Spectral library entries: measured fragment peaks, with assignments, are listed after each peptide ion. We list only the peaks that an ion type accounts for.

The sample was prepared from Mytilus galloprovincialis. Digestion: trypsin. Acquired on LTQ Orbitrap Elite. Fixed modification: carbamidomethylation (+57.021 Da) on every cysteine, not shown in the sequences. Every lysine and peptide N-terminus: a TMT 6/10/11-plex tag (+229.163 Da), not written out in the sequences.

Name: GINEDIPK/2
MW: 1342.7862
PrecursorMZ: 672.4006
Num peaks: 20
230.170 40 tag ion
259.196 3 a(1)
287.192 9 b(1)
359.119 2 NED internal
372.280 8 a(2)
376.276 8 y(1)
400.276 9 b(2)
473.329 55 y(2)
514.318 4 b(3)
586.412 15 y(3)
615.365 4 a(4)
643.358 9 b(4)
701.440 2 y(4)
740.379 2 b(5)-H2O
741.359 3 b(5)-NH3
758.389 100 b(5)
830.481 3 y(5)
843.481 8 a(6)
871.471 22 b(6)
944.522 5 y(6)
Assignment confidence: 0.99

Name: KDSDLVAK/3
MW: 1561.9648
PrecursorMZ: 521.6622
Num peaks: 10
230.170 100 tag ion
376.275 32 y(1)
447.311 58 y(2)
452.761 8 b(4)++
546.380 35 y(3)
659.463 28 y(4)
861.520 11 y(6)
904.516 26 b(4)
976.550 19 y(7)
1017.592 11 b(5)
Assignment confidence: 0.99

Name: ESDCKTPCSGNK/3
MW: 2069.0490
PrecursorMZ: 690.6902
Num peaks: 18
230.170 82 tag ion
331.218 10 a(1)
359.212 13 b(1)
376.276 13 y(1)
446.243 4 b(2)
490.320 5 y(2)
547.339 13 y(3)
561.272 34 b(3)
634.372 24 y(4)
693.309 6 a(4)
721.298 6 b(4)
794.401 15 y(5)
891.454 100 y(6)
992.505 14 y(7)
1050.566 4 a(5)
1078.561 4 b(5)
1151.613 4 a(6)
1179.607 7 b(6)
Assignment confidence: 0.99